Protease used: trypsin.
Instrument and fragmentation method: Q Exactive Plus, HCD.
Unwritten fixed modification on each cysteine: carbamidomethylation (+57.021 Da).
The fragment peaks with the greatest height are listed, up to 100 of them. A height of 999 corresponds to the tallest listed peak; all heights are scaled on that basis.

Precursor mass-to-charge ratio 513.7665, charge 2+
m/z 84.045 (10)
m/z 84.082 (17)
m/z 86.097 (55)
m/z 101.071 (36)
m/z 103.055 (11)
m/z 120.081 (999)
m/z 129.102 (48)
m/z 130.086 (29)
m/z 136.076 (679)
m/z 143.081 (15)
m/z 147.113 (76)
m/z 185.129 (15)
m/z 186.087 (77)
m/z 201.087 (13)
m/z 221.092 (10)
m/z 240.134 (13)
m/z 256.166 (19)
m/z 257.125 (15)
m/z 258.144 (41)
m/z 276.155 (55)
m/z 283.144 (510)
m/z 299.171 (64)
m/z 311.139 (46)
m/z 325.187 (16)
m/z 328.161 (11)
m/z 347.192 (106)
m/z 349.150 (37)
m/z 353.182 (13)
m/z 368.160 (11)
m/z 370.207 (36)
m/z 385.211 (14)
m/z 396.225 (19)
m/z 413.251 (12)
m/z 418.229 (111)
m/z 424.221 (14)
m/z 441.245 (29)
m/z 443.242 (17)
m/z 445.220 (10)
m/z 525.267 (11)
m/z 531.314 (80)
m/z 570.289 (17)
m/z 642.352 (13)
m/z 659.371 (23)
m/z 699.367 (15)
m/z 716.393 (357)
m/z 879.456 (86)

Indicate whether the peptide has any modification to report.
No reportable modification.

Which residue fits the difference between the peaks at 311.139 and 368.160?
The gap is 57.021, which matches glycine (G), residue mass 57.021.

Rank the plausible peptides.
- FYGQLAAEK (99%)

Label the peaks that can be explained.
84.045 -> immonium E-H2O, 84.082 -> immonium K-NH3, 86.097 -> immonium L/I, 101.071 -> immonium Q, 120.081 -> immonium F, 129.102 -> y1-H2O, 130.086 -> y1-NH3, 136.076 -> immonium Y, 143.081 -> int(AA), 147.113 -> y1, 185.129 -> int(LA), 186.087 -> int(GQ), 201.087 -> int(AE), 221.092 -> int(YG), 256.166 -> int(LAA), 258.144 -> y2-H2O, 276.155 -> y2, 283.144 -> a2, 299.171 -> int(GQL), 311.139 -> b2, 347.192 -> y3, 349.150 -> int(YGQ), 368.160 -> b3, 370.207 -> int(GQLA), 385.211 -> int(LAAE), 418.229 -> y4, 531.314 -> y5, 659.371 -> y6, 699.367 -> y7-NH3, 716.393 -> y7, 879.456 -> y8

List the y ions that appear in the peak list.
y1, y2, y3, y4, y5, y6, y7 and y8.

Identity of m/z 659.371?
mz=659.371; ion=y6; description=the last 6 residues (QLAAEK), charge 1+